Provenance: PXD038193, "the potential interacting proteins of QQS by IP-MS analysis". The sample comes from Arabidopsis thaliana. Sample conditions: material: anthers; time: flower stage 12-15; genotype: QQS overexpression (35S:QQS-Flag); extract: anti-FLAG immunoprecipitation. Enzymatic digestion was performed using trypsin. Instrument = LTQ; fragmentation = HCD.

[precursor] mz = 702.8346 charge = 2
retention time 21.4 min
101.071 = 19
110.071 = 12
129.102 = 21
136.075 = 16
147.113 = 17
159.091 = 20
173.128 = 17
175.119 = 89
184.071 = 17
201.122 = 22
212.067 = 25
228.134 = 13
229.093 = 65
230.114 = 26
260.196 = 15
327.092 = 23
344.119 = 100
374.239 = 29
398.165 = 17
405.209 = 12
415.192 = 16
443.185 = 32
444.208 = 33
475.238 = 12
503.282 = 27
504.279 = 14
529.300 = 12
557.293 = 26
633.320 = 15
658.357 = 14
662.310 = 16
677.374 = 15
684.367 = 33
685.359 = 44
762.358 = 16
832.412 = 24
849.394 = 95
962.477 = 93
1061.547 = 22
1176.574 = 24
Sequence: NNDVISEEVTER (secure)
PTMs: none
Molecular formula: C56H93N17O25
Calculated monoisotopic mass: 1403.6529 Da
Error: +1.3 ppm
Bonds covered: 9 of 11
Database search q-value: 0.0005
Order taken from the database: T10-E11
What each peak is: {"175.119": "y1", "405.209": "y3", "504.279": "y4", "633.320": "y5", "762.358": "y6", "849.394": "y7", "962.477": "y8", "1061.547": "y9", "1176.574": "y10", "229.093": "b2", "344.119": "b3", "443.185": "b4", "212.067": "b2-NH3", "327.092": "b3-NH3", "415.192": "a4", "173.128": "internal IS-CO", "201.122": "internal IS"}